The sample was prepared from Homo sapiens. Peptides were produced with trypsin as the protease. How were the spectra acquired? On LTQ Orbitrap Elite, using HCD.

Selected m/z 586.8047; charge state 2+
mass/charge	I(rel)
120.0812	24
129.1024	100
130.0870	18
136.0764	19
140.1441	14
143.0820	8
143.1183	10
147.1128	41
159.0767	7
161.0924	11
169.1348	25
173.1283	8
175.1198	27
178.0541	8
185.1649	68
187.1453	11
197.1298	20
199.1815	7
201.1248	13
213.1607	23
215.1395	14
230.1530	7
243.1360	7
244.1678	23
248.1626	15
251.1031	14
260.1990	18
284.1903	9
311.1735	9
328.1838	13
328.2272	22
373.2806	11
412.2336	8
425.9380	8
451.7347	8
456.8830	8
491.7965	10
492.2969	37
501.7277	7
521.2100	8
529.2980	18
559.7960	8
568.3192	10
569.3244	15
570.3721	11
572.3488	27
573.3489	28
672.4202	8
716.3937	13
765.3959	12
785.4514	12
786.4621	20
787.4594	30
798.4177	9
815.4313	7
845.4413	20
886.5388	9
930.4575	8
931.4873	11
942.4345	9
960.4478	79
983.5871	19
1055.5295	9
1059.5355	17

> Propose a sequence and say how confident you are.
LVDEEPQ[Deamidated]LTK, probability 0.95

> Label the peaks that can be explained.
129.1024 y1-H2O; 130.0870 y1-NH3; 147.1128 y1; 185.1649 a2; 213.1607 b2; 230.1530 y2-H2O; 248.1626 y2; 328.1838 b3; 569.3244 y5-H2O; 716.3937 y6; 845.4413 y7; 942.4345 y8-H2O; 960.4478 y8; 1059.5355 y9

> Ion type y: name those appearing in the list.
y1, y2, y6, y7, y8 and y9.